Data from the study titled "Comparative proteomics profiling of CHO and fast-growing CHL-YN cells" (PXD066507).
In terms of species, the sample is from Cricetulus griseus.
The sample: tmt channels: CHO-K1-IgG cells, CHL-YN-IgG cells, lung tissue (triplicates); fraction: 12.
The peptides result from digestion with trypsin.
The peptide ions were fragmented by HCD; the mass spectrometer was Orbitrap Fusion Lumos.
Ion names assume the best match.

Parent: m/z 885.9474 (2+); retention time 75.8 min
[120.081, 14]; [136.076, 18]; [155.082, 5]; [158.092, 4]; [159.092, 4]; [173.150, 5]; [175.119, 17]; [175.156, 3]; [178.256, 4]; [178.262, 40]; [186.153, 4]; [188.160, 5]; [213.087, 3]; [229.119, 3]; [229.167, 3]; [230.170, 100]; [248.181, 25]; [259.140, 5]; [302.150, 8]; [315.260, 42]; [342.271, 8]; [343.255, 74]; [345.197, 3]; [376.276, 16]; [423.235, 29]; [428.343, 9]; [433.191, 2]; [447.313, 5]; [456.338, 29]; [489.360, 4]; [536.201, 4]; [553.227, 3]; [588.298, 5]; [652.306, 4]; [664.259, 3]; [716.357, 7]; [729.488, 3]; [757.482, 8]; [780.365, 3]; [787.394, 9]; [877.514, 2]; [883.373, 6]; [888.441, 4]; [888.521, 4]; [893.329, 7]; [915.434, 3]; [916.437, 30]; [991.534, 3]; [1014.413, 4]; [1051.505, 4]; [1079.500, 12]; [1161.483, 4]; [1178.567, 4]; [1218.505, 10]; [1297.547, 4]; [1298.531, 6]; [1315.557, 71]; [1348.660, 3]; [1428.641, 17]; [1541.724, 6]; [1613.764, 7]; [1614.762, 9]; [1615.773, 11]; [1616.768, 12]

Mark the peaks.
  175.119 y1 +R
  423.235 y3 +FT
  652.306 y6 +GGD
  780.365 y7 +Q
  883.373 y8 +C
  1014.413 y9 +M
  1161.483 y10 +F
  1218.505 y11 +G
  1315.557 y12 +P
  1428.641 y13 +I
  343.255 b1 +[TMT6plex]-I
  456.338 b2 +I
  757.482 b5 +PGF
  888.521 b6 +M
  991.534 b7 +C
  1348.660 b11
  158.092 y1-NH3
  259.140 y2-NH3
  1297.547 y12-H2O
  1298.531 y12-NH3
  315.260 a1
  428.343 a2
  729.488 a5
  155.082 PG internal
  302.150 PGF internal
  433.191 PGFM internal
  536.201 PGFMC internal
  664.259 PGFMCQ internal
  120.081 Imm-F
  230.170 cleaved tag

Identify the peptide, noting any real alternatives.
[TMT6plex]-IIPGFMCQGGDFTR - 0.99

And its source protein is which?
Peptidyl-prolyl cis-trans isomerase A (PPIA, P14851), residues 56 to 69 (shared; other genes: 9).

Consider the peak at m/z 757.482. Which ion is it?
At m/z 757.482: b5, corresponding to the first 5 residues (IIPGF), charge 1+.

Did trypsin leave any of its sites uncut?
No site was missed.